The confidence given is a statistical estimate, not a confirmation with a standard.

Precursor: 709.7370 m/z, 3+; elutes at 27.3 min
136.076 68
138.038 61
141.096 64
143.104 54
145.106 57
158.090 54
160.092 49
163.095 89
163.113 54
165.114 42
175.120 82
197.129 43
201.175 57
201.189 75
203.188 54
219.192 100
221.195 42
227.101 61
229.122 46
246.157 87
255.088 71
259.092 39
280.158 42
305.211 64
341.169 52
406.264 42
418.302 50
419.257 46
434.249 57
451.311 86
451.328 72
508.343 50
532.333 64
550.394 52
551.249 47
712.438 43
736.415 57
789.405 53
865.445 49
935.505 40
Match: (+304.21)-K(+304.21)GVAINFVTLDDAR
Estimated probability: 60%
Precursor neutral mass: 2126.189 Da
Explained peaks: 246.157 is y2, 175.120 is y1, 305.211 is whole tag, 158.090 is y1-NH3, 789.405 is y7

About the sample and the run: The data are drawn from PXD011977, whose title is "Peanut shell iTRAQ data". Organism of origin: Arachis hypogaea. Recorded for this sample: run type: fraction series; material: shell; extract: high-pH reversed-phase peptide fraction; itraq channels: mixed treatment conditions. Proteolysis was carried out with trypsin. Instrument: TripleTOF 5600.